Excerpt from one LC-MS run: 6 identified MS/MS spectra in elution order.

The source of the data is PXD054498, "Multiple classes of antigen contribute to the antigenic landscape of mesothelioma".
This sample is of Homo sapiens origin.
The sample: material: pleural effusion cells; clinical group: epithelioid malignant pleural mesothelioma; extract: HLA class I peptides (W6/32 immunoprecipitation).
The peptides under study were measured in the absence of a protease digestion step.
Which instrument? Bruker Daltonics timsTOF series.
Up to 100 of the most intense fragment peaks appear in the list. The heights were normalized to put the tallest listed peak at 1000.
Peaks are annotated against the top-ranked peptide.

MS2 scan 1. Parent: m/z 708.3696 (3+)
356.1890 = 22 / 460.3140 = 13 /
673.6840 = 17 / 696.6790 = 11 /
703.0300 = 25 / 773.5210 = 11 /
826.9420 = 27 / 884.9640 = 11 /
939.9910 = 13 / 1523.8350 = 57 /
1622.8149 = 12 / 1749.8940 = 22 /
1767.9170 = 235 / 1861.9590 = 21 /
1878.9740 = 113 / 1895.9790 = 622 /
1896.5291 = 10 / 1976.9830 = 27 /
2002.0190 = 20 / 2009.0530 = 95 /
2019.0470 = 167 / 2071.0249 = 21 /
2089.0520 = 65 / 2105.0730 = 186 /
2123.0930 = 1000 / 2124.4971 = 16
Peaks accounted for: 460.3140 = y4 | 773.5210 = y7 | 1523.8350 = y14 | 826.9420 = y15^2 | 1767.9170 = y16 | 1895.9790 = y17 | 2009.0530 = y18 | 356.1890 = b3 | 1976.9830 = b18 | 1749.8940 = y16-H2O | 1878.9740 = y17-NH3 | 939.9910 = y17-NH3^2 | 2123.0930 = p
Peptide candidates:
1) NLQDESFTRGSDSLIKGKK (prob. 0.90)
Formula: C90H151N27O32
Backbone bonds with an ion: 8 of 18

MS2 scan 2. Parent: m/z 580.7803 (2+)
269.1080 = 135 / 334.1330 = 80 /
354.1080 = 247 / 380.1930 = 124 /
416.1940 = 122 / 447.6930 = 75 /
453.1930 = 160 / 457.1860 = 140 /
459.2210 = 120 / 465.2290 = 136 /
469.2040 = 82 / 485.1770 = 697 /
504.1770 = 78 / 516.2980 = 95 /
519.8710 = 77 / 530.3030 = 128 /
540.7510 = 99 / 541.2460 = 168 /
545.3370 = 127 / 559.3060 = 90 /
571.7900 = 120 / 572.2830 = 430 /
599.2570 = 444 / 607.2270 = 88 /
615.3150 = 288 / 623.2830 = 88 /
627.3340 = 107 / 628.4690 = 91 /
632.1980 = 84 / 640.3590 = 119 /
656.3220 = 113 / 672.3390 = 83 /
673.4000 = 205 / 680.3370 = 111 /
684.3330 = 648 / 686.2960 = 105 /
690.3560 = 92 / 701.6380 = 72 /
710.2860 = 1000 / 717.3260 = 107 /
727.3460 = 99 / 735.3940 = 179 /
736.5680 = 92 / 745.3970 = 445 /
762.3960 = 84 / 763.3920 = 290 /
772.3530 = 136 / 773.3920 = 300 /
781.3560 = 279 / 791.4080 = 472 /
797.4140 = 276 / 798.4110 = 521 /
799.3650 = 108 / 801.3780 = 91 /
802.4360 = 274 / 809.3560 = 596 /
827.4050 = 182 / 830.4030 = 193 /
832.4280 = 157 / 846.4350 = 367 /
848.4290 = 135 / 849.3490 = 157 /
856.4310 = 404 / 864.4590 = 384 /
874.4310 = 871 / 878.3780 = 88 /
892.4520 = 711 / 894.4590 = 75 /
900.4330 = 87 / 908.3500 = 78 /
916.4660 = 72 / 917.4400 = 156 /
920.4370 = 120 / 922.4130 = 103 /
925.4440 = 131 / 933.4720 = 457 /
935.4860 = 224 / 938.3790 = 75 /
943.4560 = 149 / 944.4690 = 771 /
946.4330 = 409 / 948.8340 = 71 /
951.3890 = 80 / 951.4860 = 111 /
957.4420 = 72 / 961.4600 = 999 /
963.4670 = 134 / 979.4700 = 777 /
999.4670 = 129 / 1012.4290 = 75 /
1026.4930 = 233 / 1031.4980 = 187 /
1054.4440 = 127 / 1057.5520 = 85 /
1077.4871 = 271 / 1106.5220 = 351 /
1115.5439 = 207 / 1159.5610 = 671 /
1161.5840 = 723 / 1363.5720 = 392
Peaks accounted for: 269.1080 = y2 | 684.3330 = y6 | 797.4140 = y7 | 944.4690 = y8 | 1031.4980 = y9 | 690.3560 = b6 | 791.4080 = b7 | 892.4520 = b8 | 979.4700 = b9 | 453.1930 = y4-H2O | 459.2210 = b4-H2O | 615.3150 = b5-H2O | 672.3390 = b6-H2O | 773.3920 = b7-H2O | 874.4310 = b8-H2O | 961.4600 = b9-H2O | 864.4590 = a8 | 951.4860 = a9 | 571.7900 = p-H2O^2 | 572.2830 = p-NH3^2
Peptide candidates:
1) ESFLRGTTSY (prob. 0.99)
Formula: C51H77N13O18
Backbone bonds with an ion: 8 of 9

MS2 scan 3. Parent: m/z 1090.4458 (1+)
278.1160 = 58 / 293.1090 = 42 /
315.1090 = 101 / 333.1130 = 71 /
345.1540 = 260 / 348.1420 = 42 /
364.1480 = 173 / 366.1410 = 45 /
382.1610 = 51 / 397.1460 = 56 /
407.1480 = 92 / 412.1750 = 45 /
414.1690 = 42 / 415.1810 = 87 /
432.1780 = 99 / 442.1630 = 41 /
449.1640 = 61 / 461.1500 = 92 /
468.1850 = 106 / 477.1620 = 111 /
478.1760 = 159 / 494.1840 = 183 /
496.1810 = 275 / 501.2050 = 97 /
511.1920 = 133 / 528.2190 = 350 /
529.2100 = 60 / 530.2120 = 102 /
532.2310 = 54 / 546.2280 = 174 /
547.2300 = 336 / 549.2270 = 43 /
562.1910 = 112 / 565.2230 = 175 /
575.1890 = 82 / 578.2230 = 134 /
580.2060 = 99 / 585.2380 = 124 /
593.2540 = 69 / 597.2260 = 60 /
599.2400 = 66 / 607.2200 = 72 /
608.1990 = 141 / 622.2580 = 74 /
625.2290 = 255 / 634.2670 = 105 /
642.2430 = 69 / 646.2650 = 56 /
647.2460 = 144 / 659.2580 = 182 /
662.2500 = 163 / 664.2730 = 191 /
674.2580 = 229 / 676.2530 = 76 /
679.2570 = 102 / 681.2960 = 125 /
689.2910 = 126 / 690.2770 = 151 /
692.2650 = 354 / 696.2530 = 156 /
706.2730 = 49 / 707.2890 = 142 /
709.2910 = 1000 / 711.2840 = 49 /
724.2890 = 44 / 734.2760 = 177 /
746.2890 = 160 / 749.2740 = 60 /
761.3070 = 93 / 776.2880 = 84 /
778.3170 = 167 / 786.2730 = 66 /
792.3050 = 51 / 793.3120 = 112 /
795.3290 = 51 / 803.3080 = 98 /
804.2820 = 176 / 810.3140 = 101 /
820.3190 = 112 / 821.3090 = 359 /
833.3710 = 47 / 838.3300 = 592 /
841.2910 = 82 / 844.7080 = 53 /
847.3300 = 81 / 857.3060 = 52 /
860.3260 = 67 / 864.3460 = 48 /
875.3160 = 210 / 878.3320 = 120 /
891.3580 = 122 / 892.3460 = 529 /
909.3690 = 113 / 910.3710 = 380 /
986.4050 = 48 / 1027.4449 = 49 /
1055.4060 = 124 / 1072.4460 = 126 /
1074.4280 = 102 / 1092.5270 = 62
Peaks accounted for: 382.1610 = y3 | 659.2580 = y5 | 746.2890 = y6 | 345.1540 = b3 | 432.1780 = b4 | 546.2280 = b5 | 709.2910 = b6 | 838.3300 = b7 | 909.3690 = b8 | 364.1480 = y3-H2O | 642.2430 = y5-NH3 | 414.1690 = b4-H2O | 528.2190 = b5-H2O | 529.2100 = b5-NH3 | 692.2650 = b6-NH3 | 820.3190 = b7-H2O | 821.3090 = b7-NH3 | 891.3580 = b8-H2O | 892.3460 = b8-NH3 | 681.2960 = a6 | 1072.4460 = p-H2O | 315.1090 = MSN-H2O internal | 333.1130 = MSN internal | 407.1480 = NYE internal | 494.1840 = SNYE internal | 496.1810 = MSNY internal
Peptide candidates:
1) NVMSNYEAY (prob. 0.99)
Formula: C47H67N11O17S
Backbone bonds with an ion: 6 of 8

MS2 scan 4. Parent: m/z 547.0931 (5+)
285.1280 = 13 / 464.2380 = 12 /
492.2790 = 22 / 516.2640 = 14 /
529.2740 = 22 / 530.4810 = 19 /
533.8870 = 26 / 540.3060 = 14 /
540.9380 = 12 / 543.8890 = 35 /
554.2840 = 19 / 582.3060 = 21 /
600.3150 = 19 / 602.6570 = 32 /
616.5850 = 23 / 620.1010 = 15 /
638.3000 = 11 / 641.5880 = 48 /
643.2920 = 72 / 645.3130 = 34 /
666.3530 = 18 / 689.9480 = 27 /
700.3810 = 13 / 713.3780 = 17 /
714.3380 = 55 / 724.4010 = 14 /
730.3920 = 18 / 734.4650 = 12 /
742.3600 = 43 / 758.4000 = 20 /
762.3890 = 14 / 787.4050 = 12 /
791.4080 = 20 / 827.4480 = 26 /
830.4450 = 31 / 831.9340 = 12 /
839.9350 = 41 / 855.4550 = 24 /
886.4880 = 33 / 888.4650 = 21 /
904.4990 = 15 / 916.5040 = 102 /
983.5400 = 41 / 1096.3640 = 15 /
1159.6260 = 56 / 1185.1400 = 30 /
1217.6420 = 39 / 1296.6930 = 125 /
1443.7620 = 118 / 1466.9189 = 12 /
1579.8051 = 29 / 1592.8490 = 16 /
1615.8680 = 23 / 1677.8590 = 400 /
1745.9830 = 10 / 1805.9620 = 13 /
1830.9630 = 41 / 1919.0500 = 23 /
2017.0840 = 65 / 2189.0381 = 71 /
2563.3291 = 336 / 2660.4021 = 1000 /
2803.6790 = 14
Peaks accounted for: 916.5040 = y7 | 516.2640 = y8^2 | 1159.6260 = y9 | 1296.6930 = y10 | 1443.7620 = y11 | 1677.8590 = y13 | 1805.9620 = y14 | 602.6570 = y14^3 | 1919.0500 = y15 | 2563.3291 = y21 | 2660.4021 = y22 | 714.3380 = b7 | 830.4450 = y13-H2O^2 | 285.1280 = HF internal | 643.2920 = PSRNGM internal
Peptide candidates:
1) APSRNGMVLKPHFHKDWQRRVAT (prob. 0.99)
Formula: C121H191N41O30S
Backbone bonds with an ion: 11 of 22

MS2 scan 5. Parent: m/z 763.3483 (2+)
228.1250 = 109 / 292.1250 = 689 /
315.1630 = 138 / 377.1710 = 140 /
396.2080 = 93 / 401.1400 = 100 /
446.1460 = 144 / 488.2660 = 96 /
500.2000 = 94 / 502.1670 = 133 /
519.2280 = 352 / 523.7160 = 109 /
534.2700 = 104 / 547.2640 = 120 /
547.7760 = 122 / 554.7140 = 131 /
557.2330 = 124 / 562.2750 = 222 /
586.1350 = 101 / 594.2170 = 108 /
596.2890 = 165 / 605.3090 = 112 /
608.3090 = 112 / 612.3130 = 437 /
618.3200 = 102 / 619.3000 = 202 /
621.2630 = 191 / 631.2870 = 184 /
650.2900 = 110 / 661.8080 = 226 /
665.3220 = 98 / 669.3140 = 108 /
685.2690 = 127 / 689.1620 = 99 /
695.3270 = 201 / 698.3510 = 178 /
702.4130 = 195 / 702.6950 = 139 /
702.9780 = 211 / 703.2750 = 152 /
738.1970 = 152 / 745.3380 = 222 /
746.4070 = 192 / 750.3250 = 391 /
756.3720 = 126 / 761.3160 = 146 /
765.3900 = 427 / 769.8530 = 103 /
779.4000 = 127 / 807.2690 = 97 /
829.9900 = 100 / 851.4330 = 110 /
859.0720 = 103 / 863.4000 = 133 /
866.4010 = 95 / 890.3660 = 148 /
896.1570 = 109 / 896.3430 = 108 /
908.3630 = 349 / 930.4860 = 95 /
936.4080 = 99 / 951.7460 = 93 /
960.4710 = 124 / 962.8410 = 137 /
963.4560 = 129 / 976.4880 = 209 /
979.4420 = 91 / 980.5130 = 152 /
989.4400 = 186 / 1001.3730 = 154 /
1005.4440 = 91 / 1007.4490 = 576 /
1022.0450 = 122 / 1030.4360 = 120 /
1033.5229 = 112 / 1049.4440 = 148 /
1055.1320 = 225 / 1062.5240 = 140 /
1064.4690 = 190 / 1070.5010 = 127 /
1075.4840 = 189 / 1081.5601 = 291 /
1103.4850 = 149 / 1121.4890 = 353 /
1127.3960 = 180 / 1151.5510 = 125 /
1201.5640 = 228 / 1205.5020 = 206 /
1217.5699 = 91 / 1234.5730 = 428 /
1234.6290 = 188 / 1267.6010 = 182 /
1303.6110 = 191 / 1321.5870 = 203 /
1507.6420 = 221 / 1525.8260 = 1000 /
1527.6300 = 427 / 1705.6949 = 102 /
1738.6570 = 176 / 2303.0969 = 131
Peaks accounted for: 292.1250 = y2 | 618.3200 = y6 | 765.3900 = y7 | 1081.5601 = y10 | 1267.6010 = y12 | 502.1670 = b5 | 761.3160 = b7 | 908.3630 = b8 | 1007.4490 = b9 | 1064.4690 = b10 | 1121.4890 = b11 | 1234.5730 = b12 | 1321.5870 = b13 | 890.3660 = b8-H2O | 989.4400 = b9-H2O | 523.7160 = b10-H2O^2 | 1103.4850 = b11-H2O | 1217.5699 = b12-NH3 | 1303.6110 = b13-H2O | 979.4420 = a9 | 315.1630 = GGLS internal
Peptide candidates:
1) EEDAGKMFVGGLSW (prob. 0.99)
Formula: C68H100N16O22S
Backbone bonds with an ion: 10 of 13

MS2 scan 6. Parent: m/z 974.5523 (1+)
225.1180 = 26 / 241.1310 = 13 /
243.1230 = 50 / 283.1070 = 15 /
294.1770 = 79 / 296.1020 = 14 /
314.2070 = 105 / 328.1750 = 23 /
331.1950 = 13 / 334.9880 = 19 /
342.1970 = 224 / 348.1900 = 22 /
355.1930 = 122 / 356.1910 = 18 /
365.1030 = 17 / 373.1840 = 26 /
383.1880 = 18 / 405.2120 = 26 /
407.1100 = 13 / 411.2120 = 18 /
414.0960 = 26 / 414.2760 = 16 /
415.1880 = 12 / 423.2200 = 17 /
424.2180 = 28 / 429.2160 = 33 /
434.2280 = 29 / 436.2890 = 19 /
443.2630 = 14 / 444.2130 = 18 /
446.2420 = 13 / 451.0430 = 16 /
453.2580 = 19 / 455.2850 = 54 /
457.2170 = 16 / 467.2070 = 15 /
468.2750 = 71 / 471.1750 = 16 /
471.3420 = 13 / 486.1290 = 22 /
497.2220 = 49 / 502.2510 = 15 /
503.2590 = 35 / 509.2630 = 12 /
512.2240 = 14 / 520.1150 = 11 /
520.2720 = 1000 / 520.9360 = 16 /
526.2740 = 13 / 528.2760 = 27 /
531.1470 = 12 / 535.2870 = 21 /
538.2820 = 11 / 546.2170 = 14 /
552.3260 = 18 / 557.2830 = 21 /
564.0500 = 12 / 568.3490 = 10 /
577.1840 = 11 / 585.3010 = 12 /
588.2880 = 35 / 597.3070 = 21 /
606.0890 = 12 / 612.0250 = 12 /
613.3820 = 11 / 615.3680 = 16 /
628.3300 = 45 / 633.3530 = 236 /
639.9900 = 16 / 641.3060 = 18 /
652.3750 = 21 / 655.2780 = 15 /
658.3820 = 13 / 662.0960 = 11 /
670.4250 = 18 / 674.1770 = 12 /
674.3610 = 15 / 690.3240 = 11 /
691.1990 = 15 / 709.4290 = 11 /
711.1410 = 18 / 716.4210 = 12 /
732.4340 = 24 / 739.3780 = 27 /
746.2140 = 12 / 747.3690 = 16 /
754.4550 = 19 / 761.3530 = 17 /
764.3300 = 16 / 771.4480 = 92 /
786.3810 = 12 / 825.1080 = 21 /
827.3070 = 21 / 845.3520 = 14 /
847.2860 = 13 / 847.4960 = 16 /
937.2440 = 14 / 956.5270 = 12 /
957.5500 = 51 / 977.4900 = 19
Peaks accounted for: 294.1770 = y2 | 423.2200 = y3 | 520.2720 = y4 | 633.3530 = y5 | 732.4340 = y6 | 342.1970 = b3 | 455.2850 = b4 | 552.3260 = b5 | 405.2120 = y3-H2O | 502.2510 = y4-H2O | 503.2590 = y4-NH3 | 314.2070 = a3 | 956.5270 = p-H2O | 355.1930 = PEK internal | 468.2750 = IPEK internal | 356.1910 = PEK internal 13C
Peptide candidates:
1) [Acetyl]-SLVIPEKF (prob. 0.99)
Formula: C47H75N9O13
Backbone bonds with an ion: 5 of 7